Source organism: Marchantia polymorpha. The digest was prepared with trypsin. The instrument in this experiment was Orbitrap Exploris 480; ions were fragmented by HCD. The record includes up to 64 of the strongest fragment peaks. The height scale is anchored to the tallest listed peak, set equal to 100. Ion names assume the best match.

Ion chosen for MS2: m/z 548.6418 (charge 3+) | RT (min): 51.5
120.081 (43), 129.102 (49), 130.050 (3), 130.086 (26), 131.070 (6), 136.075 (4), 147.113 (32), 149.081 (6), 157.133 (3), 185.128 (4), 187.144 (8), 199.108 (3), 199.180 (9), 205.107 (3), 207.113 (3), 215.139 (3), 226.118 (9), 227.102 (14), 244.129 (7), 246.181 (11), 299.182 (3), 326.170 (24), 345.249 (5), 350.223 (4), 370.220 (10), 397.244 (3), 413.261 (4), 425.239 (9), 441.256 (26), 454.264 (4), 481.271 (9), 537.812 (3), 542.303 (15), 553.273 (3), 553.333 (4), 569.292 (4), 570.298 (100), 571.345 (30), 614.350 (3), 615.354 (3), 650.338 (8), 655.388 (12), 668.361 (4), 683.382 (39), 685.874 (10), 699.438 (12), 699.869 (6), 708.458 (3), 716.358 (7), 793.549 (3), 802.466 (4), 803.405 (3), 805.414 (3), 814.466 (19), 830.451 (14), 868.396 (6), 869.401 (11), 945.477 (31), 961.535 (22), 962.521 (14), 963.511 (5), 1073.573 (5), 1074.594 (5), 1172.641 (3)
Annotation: 147.113 y1+ +K, 246.181 y2+ +V, 345.249 y3+ +V, 571.345 y5+ +PE, 699.438 y6+ +K, 350.223 y6++, 814.466 y7+ +D, 961.535 y8+ +F, 481.271 y8++, 537.812 y9++ +I, 299.182 b3+ +RAA, 370.220 b4+ +A, 441.256 b5+ +A, 570.298 b6+ +E, 683.382 b7+ +I, 830.451 b8+ +F, 945.477 b9+ +D, 1073.573 b10+ +K, 650.338 b12++ +PE, 699.869 b13++ +V, 129.102 y1-H2O+, 130.086 y1-NH3+, 553.333 y5-H2O+, 553.273 b6-NH3+, 413.261 a5+, 542.303 a6+, 655.388 a7+, 199.108 int(PE-CO), 227.102 int(PE), 244.129 int(DK), 326.170 int(PEV), 425.239 int(PEVV), 454.264 int(KPEV), 120.081 F immonium
Top hit: RAAAAEIFDKPEVVK (99%)
Mods: none
Error: -0.4 ppm
Intensity explained: 79%
Bond coverage: 11 of 14
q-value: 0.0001
Observed mass: 1642.904 Da